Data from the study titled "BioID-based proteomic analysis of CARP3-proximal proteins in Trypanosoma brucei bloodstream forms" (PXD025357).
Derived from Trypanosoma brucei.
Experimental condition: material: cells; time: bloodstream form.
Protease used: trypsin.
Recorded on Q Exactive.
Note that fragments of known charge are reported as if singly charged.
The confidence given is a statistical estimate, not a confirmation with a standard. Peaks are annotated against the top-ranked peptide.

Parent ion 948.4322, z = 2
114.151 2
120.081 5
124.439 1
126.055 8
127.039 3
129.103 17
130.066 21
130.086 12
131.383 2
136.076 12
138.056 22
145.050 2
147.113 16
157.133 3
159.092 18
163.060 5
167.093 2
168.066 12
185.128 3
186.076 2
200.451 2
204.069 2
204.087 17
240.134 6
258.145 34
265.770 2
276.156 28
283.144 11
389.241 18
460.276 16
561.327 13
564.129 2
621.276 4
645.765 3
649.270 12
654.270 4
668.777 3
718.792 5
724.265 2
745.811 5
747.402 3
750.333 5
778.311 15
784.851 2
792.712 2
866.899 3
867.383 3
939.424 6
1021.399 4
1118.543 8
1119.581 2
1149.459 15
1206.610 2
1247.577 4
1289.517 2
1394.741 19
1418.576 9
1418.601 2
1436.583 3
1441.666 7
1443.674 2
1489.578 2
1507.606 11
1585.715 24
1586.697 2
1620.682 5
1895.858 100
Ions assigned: 147.113 is y1, 276.156 is y2, 389.241 is y3, 460.276 is y4, 561.327 is y5, 747.402 is y6, 1118.543 is y9, 1247.577 is y10, 1441.666 is y11, 1585.715 is y13, 866.899 is y14(2+), 649.270 is b5, 778.311 is b6, 1021.399 is b8, 1149.459 is b9, 1436.583 is b11, 718.792 is b11(2+), 1507.606 is b12, 1620.682 is b13, 129.103 is y1-H2O, 130.086 is y1-NH3, 258.145 is y2-H2O, 784.851 is y13-NH3(2+), 1418.576 is b11-H2O, 745.811 is b12-NH3(2+), 283.144 is a2, 621.276 is a5, 939.424 is p-H2O(2+), 1895.858 is p, 157.133 is AI-CO internal, 185.128 is AI internal, 120.081 is imm F, 136.076 is imm Y, 159.092 is imm W
Candidate: YFSGH(+57.02)ENEQWTAIEK
Certainty: likely
Observed mass: 1894.850 Da